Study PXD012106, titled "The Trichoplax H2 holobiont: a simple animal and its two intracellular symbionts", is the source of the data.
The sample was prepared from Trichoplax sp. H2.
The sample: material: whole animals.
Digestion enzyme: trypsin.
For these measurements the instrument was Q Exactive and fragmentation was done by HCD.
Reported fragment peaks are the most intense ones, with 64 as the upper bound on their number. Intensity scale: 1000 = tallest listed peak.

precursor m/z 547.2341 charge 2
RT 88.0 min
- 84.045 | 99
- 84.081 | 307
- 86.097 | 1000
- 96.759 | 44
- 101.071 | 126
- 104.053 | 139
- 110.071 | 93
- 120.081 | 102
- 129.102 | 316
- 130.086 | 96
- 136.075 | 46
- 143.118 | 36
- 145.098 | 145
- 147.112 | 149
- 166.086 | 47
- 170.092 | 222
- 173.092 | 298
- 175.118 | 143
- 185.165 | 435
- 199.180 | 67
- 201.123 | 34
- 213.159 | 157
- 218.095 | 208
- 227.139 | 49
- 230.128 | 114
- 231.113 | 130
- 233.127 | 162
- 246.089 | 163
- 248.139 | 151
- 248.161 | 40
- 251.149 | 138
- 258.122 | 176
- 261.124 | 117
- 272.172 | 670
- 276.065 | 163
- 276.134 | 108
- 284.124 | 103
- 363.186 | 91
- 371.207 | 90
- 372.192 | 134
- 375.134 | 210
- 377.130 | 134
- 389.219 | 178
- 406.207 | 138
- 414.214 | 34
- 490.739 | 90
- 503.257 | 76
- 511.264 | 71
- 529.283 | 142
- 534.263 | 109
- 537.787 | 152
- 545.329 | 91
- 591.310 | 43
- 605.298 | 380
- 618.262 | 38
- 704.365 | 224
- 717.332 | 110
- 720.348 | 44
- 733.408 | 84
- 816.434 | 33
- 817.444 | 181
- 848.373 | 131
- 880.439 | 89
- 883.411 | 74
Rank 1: NMMVAC[+57.0215]DPR
Confidence in the match: very high, 99%
Mods: carbamidomethylation on C6 | Chemical formula: C42H72N14O14S3 | Calculated monoisotopic mass: 1092.4515 Da | Error: +2.0 ppm | Explained intensity: 18% | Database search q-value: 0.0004 | Source protein: Tubulin beta chain (TRIADDRAFT_22309, B3RS67) | Observed mass: 1092.454 Da
Labelled peaks: 175.118 [y1] | 272.172 [y2] | 618.262 [y5] | 717.332 [y6] | 848.373 [y7] | 246.089 [b2] | 377.130 [b3] | 218.095 [a2] | 104.053 [immonium M]
Probably mixed in: QFIVAQGSSR (2+, m/z 546.79): 276.134 [b2] | 389.219 [b3] | 534.263 [y5] | 605.298 [y6] | 704.365 [y7] | 817.444 [y8]